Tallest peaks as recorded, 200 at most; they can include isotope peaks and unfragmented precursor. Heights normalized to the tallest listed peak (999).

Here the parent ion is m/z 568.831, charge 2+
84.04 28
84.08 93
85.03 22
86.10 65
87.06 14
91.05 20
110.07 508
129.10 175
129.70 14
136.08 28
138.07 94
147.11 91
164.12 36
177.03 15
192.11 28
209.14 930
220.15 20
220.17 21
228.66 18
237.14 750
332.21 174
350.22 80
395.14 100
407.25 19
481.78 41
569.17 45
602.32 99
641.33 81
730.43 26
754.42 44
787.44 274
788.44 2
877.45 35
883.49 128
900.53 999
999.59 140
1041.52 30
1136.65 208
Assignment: HVIGKGGNNIK, probability 0.99
Mods: none; Share of listed intensity explained: 88%; Cleavages seen: 7 of 10; Source protein: Protein bicaudal C homolog 1 (BICC1, Q9H694); Position in protein: 146-156; Protein's organism: Homo sapiens; Observed mass: 1135.647 Da
Peak annotations:
900.53 → y9
209.14 → a2
237.14 → b2
110.07 → H immonium
787.44 → y8
1136.65 → p
129.10 → y1-H2O
332.21 → b3-H2O
999.59 → y10
883.49 → y9-NH3
602.32 → y6
84.08 → K-NH3 immonium
147.11 → y1
350.22 → b3
86.10 → L/I immonium
877.45 → b9
730.43 → y7
407.25 → b4
87.06 → N immonium
788.44 → y8 iso1

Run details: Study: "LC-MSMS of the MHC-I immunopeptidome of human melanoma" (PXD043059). Source organism: Homo sapiens. The workflow contained no protease digestion step. Acquired on orbitrap.